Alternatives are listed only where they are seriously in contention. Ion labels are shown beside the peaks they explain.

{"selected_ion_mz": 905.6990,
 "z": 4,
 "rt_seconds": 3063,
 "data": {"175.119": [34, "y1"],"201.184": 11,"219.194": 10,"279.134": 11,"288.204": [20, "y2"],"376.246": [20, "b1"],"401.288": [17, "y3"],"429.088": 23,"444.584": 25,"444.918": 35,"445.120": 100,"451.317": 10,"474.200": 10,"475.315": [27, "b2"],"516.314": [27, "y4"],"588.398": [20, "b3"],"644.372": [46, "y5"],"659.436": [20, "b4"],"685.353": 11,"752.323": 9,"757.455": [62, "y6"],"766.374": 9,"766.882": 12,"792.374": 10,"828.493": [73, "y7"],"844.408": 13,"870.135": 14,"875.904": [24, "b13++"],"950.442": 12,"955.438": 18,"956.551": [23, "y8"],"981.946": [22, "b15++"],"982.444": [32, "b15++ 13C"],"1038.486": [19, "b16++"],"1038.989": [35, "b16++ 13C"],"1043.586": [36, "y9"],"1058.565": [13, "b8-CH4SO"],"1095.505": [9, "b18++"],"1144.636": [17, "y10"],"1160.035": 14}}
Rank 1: (itraq8)-AVLASM(ox)DNENM(ox)HTPDIGGQGTTSQAIQDIIR
How sure: 0.99
Next best: none
Modified residues: an iTRAQ 8-plex tag on the N-terminus, oxidation on M6 and oxidation on M11 | Mass error: +3.0 ppm | Backbone bonds with an ion: 18 of 30 | From protein: Isocitrate dehydrogenase [NAD] subunit gamma 1, mitochondrial (Idh3g, P41565) | Order taken from the database: S5-T13, P14-D15, Q19-T21

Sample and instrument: The biological source of the sample is Rattus rattus. Conditions of this sample: material: INS-1E insulinoma cells; strain: INS-1E. The peptides come from proteins digested with trypsin. Data were collected with HCD fragmentation on LTQ Orbitrap Velos.